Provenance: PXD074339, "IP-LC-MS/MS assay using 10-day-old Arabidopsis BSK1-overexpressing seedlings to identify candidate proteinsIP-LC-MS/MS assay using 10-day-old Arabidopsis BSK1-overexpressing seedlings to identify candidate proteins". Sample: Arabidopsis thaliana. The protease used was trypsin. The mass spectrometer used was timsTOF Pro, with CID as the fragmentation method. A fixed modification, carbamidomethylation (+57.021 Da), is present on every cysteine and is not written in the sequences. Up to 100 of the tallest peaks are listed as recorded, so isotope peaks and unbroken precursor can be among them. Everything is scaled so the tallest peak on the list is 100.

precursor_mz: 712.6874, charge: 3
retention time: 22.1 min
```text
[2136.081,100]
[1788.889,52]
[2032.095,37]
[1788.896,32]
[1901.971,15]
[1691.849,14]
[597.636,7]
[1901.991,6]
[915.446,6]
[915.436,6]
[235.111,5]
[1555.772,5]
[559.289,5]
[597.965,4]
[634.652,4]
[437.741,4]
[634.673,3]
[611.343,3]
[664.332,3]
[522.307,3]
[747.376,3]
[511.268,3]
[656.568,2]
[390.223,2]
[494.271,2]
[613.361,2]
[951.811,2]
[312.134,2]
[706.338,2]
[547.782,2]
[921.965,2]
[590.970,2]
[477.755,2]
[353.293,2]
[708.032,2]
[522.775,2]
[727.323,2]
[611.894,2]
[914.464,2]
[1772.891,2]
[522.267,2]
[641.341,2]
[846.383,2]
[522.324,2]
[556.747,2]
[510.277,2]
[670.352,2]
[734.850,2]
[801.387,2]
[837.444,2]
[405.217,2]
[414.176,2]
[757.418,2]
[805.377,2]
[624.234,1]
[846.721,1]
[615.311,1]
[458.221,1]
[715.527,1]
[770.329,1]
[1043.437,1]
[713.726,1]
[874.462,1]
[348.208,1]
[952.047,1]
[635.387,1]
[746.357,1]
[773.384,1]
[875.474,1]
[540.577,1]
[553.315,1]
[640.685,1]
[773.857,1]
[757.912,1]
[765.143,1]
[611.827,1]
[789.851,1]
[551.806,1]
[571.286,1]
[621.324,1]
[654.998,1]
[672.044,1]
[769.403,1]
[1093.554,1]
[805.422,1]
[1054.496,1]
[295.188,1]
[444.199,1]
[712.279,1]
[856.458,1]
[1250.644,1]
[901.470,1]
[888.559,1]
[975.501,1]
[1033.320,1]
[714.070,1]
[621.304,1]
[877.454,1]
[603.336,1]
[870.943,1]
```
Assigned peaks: 915.436 y7, 458.221 y7++, 522.267 y8++ +K, 1691.849 y14, 1788.889 y15 +P, 1901.971 y16 +I, 235.111 b2 +AY, 1093.554 b10, 405.217 y3-H2O, 2136.081 precursor, 312.134 internal-SSH, 348.208 internal-IPH
Suggested sequence: AYIPHSLSSHKPEEHEFK
Est. probability: 60%
Other contenders: another sequence or form 40%
Precursor neutral mass: 2135.040 Da